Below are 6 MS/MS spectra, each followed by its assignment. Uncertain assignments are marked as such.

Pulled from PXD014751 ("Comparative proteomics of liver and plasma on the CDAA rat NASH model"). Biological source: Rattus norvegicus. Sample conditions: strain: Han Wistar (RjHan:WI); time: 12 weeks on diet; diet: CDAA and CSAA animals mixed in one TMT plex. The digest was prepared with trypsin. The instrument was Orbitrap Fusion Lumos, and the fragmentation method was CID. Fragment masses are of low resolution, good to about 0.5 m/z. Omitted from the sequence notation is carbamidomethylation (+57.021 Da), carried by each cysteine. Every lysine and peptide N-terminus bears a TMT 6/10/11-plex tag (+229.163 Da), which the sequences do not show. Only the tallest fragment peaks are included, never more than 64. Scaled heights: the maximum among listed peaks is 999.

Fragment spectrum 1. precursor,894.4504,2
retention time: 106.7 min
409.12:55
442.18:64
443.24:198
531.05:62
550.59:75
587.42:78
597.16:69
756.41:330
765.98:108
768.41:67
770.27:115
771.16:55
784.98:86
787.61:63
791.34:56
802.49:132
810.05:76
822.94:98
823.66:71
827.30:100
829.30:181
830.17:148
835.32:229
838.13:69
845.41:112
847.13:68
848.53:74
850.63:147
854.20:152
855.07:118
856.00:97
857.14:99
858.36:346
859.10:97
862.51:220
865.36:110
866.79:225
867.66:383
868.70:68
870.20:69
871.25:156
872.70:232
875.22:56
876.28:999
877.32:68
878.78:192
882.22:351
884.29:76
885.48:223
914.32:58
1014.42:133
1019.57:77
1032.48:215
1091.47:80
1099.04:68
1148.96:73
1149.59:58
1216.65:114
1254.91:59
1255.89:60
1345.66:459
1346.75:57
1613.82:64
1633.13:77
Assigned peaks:
| m/z | ion |
|---|---|
| 443.24 | b3 |
| 756.41 | b6 |
| 1014.42 | b8 |
| 1032.48 | y9 |
| 1345.66 | y12 |
| 1346.75 | y12 isotope |
| 1613.82 | b14 |
Interpretation: GGVPTDEEQATGLER 65%; other 35%
Measured neutral mass: 1786.886 Da

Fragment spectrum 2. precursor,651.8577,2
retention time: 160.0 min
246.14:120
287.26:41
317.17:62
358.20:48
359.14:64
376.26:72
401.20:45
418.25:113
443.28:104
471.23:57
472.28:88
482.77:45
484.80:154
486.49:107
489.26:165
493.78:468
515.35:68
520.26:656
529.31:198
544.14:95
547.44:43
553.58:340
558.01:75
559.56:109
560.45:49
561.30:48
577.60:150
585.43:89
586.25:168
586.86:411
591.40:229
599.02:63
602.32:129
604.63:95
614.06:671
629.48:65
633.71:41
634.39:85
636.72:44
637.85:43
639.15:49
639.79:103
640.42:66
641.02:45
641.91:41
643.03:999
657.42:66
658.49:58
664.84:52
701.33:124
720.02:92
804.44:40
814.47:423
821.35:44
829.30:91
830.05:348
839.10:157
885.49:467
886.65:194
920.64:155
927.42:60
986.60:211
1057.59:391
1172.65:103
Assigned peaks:
| m/z | ion |
|---|---|
| 246.14 | y2 |
| 317.17 | y3 |
| 358.20 | b1 |
| 401.20 | y4-NH3 |
| 418.25 | y4 |
| 471.23 | y5-H2O |
| 472.28 | y5-NH3 |
| 489.26 | y5 |
| 602.32 | b3 or y6 |
| 643.03 | precursor-H2O²⁺ |
| 701.33 | b4 or y7 |
| 814.47 | b5 |
| 885.49 | b6 |
| 886.65 | b6 isotope |
| 927.42 | y9-H2O |
| 986.60 | b7 |
| 1057.59 | b8 |
Interpretation: QEDVIATANL 99%
PTMs: only the fixed ones
Precursor mass error: -1.6 ppm
Cleavages seen: 5 of 9
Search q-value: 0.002
Measured neutral mass: 1301.701 Da
Specificity: one end was not made by the enzyme

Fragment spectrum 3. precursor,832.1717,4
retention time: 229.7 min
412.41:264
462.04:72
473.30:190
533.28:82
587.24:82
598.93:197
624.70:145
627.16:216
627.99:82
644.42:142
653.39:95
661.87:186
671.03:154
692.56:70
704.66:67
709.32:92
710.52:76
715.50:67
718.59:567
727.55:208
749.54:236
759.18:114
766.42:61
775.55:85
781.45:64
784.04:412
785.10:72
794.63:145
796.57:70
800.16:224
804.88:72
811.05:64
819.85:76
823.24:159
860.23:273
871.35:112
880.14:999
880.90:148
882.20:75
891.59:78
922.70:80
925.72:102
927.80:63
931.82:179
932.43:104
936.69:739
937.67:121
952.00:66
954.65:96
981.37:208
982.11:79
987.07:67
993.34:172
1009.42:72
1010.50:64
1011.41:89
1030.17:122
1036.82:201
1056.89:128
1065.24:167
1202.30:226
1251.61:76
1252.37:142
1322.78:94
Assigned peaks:
| m/z | ion |
|---|---|
| 412.41 | y5²⁺ |
| 462.04 | y6²⁺ |
| 587.24 | y13³⁺ |
| 653.39 | b3 |
| 692.56 | y10²⁺ |
| 749.54 | y11²⁺ |
| 781.45 | b4 |
| 784.04 | b12²⁺ |
| 800.16 | y12²⁺ |
| 811.05 | y19³⁺ |
| 880.14 | y13²⁺ |
| 891.59 | y22³⁺ |
| 922.70 | y6 |
| 936.69 | y14²⁺ |
| 993.34 | y15²⁺ or b7-NH3 |
| 1036.82 | y16²⁺ or b16²⁺ |
| 1065.24 | y17²⁺ |
| 1202.30 | b19²⁺ |
| 1251.61 | b20²⁺ |
Interpretation: FYIQGGDWGSLICTNMAQMVPNHVK via the M+1 peak 99%
PTMs: only the fixed ones
Cleavages seen: 11 of 24
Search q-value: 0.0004
From protein: Epoxide hydrolase 1 (Ephx1, P07687)
Position in protein: 220-244
Measured neutral mass: 3324.658 Da (M+1 peak)

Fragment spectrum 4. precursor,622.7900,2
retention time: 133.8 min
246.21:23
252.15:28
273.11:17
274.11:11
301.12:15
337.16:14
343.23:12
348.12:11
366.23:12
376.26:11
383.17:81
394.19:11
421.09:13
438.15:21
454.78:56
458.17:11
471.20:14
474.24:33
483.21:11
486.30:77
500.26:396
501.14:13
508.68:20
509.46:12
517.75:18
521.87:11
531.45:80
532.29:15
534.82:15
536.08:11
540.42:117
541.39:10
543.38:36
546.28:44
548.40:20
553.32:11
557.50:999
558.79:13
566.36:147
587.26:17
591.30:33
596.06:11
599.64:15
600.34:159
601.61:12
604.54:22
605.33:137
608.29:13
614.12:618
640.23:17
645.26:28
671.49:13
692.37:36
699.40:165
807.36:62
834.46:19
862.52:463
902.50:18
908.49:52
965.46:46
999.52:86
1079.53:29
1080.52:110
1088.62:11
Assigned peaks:
| m/z | ion |
|---|---|
| 438.15 | y4 |
| 605.33 | b3 |
| 614.12 | precursor-H2O²⁺ |
| 692.37 | b4 |
| 807.36 | b5 |
| 908.49 | b6 |
| 965.46 | b7 |
| 1079.53 | b8 |
Interpretation: NNFSDTGNF 95%
PTMs: only the fixed ones
Precursor mass error: -1.4 ppm
Cleavages seen: 6 of 8
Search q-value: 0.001
From protein: Large ribosomal subunit protein uL5 (Rpl11, P62914)
Position in protein: 97-105
Measured neutral mass: 1243.565 Da
Specificity: one end was not made by the enzyme

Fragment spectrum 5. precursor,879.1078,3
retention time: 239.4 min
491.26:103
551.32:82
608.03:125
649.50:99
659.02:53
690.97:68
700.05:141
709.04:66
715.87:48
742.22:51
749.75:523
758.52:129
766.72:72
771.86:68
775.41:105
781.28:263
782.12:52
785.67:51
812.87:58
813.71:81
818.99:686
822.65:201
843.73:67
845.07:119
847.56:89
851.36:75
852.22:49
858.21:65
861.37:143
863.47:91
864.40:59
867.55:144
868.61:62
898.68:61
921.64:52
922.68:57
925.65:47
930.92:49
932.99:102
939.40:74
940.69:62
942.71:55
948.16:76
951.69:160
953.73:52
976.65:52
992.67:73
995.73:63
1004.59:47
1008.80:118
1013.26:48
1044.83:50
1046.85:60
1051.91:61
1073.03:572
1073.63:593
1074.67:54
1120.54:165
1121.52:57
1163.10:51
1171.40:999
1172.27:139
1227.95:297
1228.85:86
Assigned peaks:
| m/z | ion |
|---|---|
| 491.26 | y4 |
| 551.32 | b7²⁺ |
| 608.03 | b8²⁺ |
| 700.05 | b10-H2O²⁺ |
| 709.04 | b10²⁺ |
| 749.75 | b11-H2O²⁺ |
| 758.52 | b11²⁺ |
| 813.71 | b12-H2O²⁺ |
| 822.65 | b12²⁺ |
| 863.47 | y7 |
| 864.40 | y7 isotope |
| 951.69 | b14²⁺ |
| 992.67 | y8 |
| 1008.80 | b15²⁺ |
| 1073.03 | b16²⁺ |
| 1120.54 | y9 |
| 1171.40 | b18²⁺ |
| 1227.95 | b19²⁺ |
Interpretation: IFHDLDMLTTVQEENEPVIY 99%
PTMs: only the fixed ones
Precursor mass error: -2.8 ppm
Cleavages seen: 11 of 19
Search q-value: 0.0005
From protein: Serine beta-lactamase-like protein LACTB, mitochondrial (Lactb, D3ZFJ6)
Position in protein: 353-372
Measured neutral mass: 2634.302 Da
Specificity: one end was not made by the enzyme

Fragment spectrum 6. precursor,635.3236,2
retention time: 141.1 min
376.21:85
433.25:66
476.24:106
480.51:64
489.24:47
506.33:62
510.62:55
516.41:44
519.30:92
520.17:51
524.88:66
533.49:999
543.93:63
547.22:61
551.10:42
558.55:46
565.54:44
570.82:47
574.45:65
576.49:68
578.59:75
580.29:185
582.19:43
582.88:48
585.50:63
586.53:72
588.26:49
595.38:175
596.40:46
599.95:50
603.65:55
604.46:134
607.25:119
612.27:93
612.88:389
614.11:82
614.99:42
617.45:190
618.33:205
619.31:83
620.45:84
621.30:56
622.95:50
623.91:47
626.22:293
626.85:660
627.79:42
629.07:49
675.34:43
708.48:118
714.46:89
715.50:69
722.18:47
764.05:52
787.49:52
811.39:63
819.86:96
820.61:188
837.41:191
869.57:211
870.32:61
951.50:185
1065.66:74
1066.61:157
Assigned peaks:
| m/z | ion |
|---|---|
| 433.25 | y3 |
| 476.24 | b6²⁺ |
| 480.51 | b2 |
| 533.49 | b7²⁺ |
| 595.38 | b3 |
| 596.40 | b3 isotope |
| 626.22 | precursor-H2O²⁺ |
| 675.34 | y5 |
| 708.48 | b4 |
| 837.41 | b5 |
| 951.50 | b6 |
| 1065.66 | b7 |
Interpretation: HLDLENNW 95%
PTMs: only the fixed ones
Precursor mass error: -2.0 ppm
Cleavages seen: 6 of 7
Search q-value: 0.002
From protein: Adenosine kinase (Adk, Q64640)
Position in protein: 165-172
Measured neutral mass: 1268.633 Da
Specificity: one end was not made by the enzyme